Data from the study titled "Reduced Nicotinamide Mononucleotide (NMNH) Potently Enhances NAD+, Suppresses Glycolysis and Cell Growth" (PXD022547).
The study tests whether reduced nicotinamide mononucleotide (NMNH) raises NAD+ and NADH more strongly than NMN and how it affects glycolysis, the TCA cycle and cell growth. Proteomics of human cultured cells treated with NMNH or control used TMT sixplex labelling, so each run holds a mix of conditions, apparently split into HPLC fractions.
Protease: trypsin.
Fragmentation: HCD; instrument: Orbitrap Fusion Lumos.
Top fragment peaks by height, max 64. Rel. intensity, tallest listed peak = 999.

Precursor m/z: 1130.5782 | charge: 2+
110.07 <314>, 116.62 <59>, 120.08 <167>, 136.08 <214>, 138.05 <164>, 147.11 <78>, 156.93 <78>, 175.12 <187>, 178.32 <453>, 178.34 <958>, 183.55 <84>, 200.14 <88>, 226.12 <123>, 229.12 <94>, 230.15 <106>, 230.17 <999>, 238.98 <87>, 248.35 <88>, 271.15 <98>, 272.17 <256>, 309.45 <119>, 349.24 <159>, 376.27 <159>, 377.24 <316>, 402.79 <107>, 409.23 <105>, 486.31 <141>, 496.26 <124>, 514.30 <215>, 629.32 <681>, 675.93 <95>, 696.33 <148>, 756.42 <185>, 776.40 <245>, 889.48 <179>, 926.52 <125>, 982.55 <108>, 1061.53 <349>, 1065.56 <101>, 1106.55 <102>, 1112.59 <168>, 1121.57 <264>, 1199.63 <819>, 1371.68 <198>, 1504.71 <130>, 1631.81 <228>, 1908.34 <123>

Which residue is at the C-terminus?
Arginine, symbol R.

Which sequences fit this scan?
[+229.1629]-FHDFLGDSWGILFSHPR
Reliability: secure
Alternative assignments: none

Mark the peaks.
110.07: imm(H), 120.08: imm(F), 175.12: y1, 230.17: whole tag, 272.17: y2, 349.24: a1, 377.24: b1, 409.23: y3, 486.31: a2, 496.26: y4, 514.30: b2, 629.32: b3, 696.33: b10^2+, 756.42: y6, 776.40: b4, 889.48: b5, 926.52: y8, 1061.53: b7, 1112.59: y9, 1121.57: parent-H2O^2+, 1199.63: y10, 1371.68: y12, 1631.81: y14

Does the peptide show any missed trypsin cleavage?
Zero.

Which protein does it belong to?
Peroxiredoxin-6 (PRDX6, P30041), residues 25 to 41.

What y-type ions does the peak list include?
y1, y2, y3, y4, y6, y8, y9, y10, y12 and y14.

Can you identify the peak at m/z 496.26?
m/z 496.26 is y4: the last 4 residues (SHPR), charge 1+.